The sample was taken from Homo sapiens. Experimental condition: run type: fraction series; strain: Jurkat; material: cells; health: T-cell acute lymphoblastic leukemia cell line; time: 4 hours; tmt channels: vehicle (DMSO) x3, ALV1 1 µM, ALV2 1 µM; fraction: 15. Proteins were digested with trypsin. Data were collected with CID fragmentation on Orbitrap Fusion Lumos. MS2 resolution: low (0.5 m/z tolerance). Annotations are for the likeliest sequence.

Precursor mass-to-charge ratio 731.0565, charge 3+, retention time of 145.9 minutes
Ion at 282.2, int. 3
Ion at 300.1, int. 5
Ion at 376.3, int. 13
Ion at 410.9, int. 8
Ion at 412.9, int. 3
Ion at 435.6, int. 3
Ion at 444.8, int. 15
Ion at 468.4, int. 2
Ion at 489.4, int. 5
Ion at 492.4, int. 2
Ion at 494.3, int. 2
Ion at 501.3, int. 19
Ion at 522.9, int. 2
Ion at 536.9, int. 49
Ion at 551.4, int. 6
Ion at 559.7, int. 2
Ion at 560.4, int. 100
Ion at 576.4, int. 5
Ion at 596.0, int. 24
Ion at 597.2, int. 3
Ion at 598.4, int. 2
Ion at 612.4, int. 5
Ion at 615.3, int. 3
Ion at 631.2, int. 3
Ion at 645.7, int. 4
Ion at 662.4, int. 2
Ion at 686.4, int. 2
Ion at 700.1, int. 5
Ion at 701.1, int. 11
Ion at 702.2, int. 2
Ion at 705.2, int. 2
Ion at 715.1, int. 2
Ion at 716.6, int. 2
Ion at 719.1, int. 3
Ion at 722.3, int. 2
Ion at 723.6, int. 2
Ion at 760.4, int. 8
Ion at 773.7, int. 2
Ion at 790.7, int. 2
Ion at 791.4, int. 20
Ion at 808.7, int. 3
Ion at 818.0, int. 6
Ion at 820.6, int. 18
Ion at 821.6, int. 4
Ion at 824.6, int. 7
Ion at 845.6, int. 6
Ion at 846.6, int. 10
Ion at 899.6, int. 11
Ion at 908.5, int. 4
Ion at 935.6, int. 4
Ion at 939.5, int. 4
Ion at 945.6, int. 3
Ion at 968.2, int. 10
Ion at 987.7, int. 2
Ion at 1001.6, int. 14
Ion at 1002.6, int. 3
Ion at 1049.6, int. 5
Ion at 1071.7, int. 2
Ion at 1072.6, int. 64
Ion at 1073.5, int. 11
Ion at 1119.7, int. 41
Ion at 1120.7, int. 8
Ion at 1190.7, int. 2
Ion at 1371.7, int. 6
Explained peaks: 376.3 = y_1, 489.4 = y_2, 576.4 = y_3, 723.6 = y_4, 820.6 = y_5, 410.9 = y_5^2, 935.6 = y_6, 468.4 = y_6^2, 1119.7 = y_8, 560.4 = y_8^2, 1190.7 = y_9, 596.0 = y_9^2, 701.1 = y_11^2, 662.4 = b_4, 791.4 = b_5, 444.8 = b_6^2, 1001.6 = b_7, 501.3 = b_7^2, 1072.6 = b_8, 536.9 = b_8^2, 1371.7 = b_11, 686.4 = b_11^2, 899.6 = b_15-18^2, 821.6 = y_5 isotope, 1002.6 = b_7 isotope, 1073.5 = b_8 isotope, 1120.7 = y_8 isotope
Likeliest peptide: [TMT6plex]-ESSEEPLAPSDPFSLK[TMT6plex] [0.99]
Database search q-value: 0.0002 | Protein: Ankyrin repeat domain-containing protein 27 (ANKRD27, Q96NW4) | Residues: 121-136 | Organism: Homo sapiens | Order not shown by the fragments: E1-E4, P9-S10